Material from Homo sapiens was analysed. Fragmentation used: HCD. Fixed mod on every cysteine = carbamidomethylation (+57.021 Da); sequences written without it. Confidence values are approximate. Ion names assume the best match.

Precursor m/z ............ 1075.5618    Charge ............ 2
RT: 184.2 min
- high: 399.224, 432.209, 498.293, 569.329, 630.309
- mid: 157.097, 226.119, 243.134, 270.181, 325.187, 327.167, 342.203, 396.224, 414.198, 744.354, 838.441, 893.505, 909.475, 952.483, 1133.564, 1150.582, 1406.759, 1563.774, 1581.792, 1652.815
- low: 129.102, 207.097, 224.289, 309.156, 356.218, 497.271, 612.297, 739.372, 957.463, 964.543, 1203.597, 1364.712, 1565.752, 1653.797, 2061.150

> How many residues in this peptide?
A total of 21 residues.

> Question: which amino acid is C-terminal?
Serine [S].

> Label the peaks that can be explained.
207.097	y2
432.209	y5
630.309	y7
744.354	y8
957.463	y10
1581.792	y16
1652.815	y17
157.097	b1
270.181	b2
399.224	b3
498.293	b4
569.329	b5
893.505	b8
964.543	b9
1406.759	b13
414.198	y5-H2O
612.297	y7-H2O
1563.774	y16-H2O
129.102	a1
226.119	int(PQ)
243.134	int(IE)
325.187	int(PQV)
327.167	int(TPGA)
342.203	int(IEV)
396.224	int(VAPQ)
497.271	int(PQVAT)

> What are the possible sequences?
(+43.01)-IIEVAPQVATQNVNPTPGATS - 99%

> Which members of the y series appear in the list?
y2, y5, y7, y8, y10, y16 and y17.

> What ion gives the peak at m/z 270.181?
Peak at m/z 270.181, assigned b2: the first 2 residues (II), charge 1+.

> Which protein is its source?
Selenide, water dikinase 1 (SEPHS1, P49903), residues 372 to 392.

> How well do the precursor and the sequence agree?
Calculated m/z 1075.5580 implies an error of +3.5 ppm.